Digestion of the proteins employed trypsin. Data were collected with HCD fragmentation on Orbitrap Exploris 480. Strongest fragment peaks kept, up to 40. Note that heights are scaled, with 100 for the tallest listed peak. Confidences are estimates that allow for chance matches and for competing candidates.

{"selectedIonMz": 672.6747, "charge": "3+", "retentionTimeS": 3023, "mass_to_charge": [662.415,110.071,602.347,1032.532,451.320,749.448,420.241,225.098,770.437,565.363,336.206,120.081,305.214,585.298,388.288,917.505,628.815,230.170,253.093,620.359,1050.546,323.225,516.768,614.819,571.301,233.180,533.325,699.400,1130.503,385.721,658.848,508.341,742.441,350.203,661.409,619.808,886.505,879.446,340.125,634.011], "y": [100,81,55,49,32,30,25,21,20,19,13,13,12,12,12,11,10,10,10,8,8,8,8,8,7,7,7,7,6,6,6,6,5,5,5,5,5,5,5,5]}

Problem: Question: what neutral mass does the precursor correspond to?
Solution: The neutral mass is 2015.002 Da, from (m/z − 1.00728) × 3.

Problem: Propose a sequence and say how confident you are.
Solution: [TMTpro]-DLS[Phospho]PAFDHSPNK[TMTpro]
Conf.: 99%

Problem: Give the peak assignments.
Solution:
110.071 imm. H
120.081 imm. F
225.098 internal HS
253.093 internal DH
305.214 tag ion
340.125 internal DHS
420.241 b1
451.320 y1
533.325 b2
565.363 y2
585.298 b8-H3PO4 2+
602.347 b3-H3PO4
628.815 b9-H3PO4 2+
658.848 y9 2+
662.415 y3
699.400 b4-H3PO4
749.448 y4
770.437 b5-H3PO4
886.505 y5
917.505 b6-H3PO4
1032.532 b7-H3PO4
1130.503 b7

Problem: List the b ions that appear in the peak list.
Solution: b1, b2 and b7.